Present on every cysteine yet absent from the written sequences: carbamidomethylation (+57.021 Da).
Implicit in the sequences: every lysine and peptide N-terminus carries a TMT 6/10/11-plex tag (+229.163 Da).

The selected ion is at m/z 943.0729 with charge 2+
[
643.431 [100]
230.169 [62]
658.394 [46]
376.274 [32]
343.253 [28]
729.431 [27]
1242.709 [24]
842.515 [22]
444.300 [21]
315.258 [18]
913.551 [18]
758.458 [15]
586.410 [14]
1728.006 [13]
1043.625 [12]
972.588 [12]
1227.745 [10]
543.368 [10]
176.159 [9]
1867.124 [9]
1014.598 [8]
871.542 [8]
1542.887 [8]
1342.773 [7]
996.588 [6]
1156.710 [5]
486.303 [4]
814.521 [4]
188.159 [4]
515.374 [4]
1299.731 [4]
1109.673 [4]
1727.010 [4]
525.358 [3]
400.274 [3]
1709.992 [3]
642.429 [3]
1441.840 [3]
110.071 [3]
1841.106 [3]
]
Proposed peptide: ITVDALATLDGPLK
How sure: very high
Also possible: n/a
Modified residues: only the fixed ones
Monoisotopic mass: 1884.1338 Da
Matched intensity: 90%
Measured neutral mass: 1884.131 Da
Residues whose order the peaks leave open: P12-L13
Fragment matches: 376.274 = y1 | 586.410 = y3 | 643.431 = y4 | 758.458 = y5 | 871.542 = y6 | 972.588 = y7 | 1043.625 = y8 | 1156.710 = y9 | 1227.745 = y10 | 1342.773 = y11 | 1441.840 = y12 | 1542.887 = y13 | 343.253 = b1 | 444.300 = b2 | 543.368 = b3 | 658.394 = b4 | 729.431 = b5 | 842.515 = b6 | 913.551 = b7 | 1014.598 = b8 | 1242.709 = b10 | 1299.731 = b11 | 525.358 = b3-H2O | 996.588 = b8-H2O | 1109.673 = b9-H2O | 315.258 = a1 | 515.374 = a3 | 814.521 = a6 | 230.169 = whole tag

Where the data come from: Material from Nematostella vectensis was analysed. Experimental condition: material: decellularized mesoglea (extracellular matrix). Cleavage enzyme: trypsin. Tandem mass spectra were obtained on Q Exactive.